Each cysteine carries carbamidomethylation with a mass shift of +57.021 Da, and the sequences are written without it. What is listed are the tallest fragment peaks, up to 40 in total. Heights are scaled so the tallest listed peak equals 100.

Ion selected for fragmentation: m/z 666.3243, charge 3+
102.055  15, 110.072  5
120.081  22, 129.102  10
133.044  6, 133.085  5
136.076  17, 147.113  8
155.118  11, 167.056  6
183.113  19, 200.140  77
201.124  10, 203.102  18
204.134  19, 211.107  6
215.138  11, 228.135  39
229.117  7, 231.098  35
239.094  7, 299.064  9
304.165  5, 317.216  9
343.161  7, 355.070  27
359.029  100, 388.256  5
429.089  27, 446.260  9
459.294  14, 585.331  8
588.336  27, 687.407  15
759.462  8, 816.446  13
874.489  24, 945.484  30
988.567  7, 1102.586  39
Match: TEFGVACSSIEEVEAALGK, probability 99%
Chemical formula: C85H137N21O32S; Mass error: +2.6 ppm; Matched intensity: 40%; Backbone bonds with an ion: 10 of 18; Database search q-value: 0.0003
Peak annotations: imm E (102.06) | imm F (120.08) | y1-H2O (129.10) | imm C(cam) (133.04) | y1 (147.11) | a2 (203.10) | y2 (204.13) | GVA internal (228.14) | b2 (231.10) | FGV internal (304.17) | y3 (317.22) | y4 (388.26) | y5 (459.29) | y6 (588.34) | y7 (687.41) | y8 (816.45) | y9 (945.48)

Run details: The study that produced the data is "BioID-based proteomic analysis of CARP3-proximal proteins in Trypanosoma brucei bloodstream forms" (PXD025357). organism=Trypanosoma brucei. The enzyme used for digestion was trypsin. Run on Q Exactive. The peak lists were processed by MaxQuant, which moves fragments of known charge to their 1+ m/z.